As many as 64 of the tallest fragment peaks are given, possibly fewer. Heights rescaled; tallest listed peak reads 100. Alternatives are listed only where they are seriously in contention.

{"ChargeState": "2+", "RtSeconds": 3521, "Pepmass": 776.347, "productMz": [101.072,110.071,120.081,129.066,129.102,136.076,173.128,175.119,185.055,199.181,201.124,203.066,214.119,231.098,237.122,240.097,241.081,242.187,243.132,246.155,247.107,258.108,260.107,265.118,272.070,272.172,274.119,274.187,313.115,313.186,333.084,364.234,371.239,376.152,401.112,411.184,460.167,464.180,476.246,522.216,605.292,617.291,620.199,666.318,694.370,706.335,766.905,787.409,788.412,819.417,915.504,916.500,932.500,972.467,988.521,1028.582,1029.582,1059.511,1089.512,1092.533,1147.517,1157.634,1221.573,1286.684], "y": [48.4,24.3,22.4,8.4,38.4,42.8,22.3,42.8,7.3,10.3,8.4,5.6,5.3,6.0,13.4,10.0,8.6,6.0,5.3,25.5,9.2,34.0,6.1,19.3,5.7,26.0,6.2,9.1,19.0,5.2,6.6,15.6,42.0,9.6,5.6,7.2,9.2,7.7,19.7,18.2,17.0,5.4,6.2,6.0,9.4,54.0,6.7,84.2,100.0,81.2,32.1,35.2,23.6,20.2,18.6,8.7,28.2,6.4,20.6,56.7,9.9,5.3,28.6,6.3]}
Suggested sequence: DSQEC[Carbamidomethyl]ILTETEAR
Probability correct: 90%
Modifications: carbamidomethylation on C5 | Molecular formula: C61H102N18O27S | Monoisotopic mass: 1550.6883 Da | Matched intensity: 34% | Backbone bonds with an ion: 10 of 12 | Taxon: Homo sapiens
Annotation: 101.072 imm Q, 175.119 y1, 185.055 b2-H2O, 203.066 b2, 246.155 y2, 313.115 b3-H2O, 460.167 b4, 476.246 y4, 605.292 y5, 620.199 b5, 666.318 y11-H2O++, 706.335 y6, 819.417 y7, 932.500 y8, 1092.533 y9, 1221.573 y10

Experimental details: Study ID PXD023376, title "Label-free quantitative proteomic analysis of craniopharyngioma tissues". Material from Homo sapiens was analysed. The sample: material: tumor tissue; clinical group: adamantinomatous craniopharyngioma. The enzyme used for digestion was trypsin. Acquisition: HCD on Q Exactive Plus.